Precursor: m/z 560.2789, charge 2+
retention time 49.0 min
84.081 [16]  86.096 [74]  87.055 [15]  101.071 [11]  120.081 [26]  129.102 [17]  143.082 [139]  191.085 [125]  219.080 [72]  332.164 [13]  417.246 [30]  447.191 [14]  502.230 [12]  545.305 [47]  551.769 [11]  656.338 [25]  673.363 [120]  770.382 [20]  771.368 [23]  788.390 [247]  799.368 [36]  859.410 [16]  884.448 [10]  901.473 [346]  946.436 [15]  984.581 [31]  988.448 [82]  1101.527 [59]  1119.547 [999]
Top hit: SMLDQQREL
Estimated probability: 0.99
Mods: none
Monoisotopic mass: 1118.5390 Da
Backbone bonds with an ion: 7 of 8
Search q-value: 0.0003
Organism: Homo sapiens
Observed mass: 1118.543 Da
Order not shown by the fragments: S1-M2
Annotation: {"Imm-L/I": 86.096, "Imm-Q": 101.071, "a2": 191.085, "b2": 219.080, "b3": 332.164, "y3": 417.246, "b4": 447.191, "y4": 545.305, "precursor-NH3 2+": 551.769, "y5-NH3": 656.338, "y5": 673.363, "y6-H2O": 770.382, "y6-NH3": 771.368, "y6": 788.390, "b7": 859.410, "y7-NH3": 884.448, "y7": 901.473, "b8": 988.448, "precursor": 1119.547}

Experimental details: The sample material stems from Homo sapiens. No digest: the peptides were measured without adding a protease. The mass spectrometer used for acquisition was Orbitrap Fusion.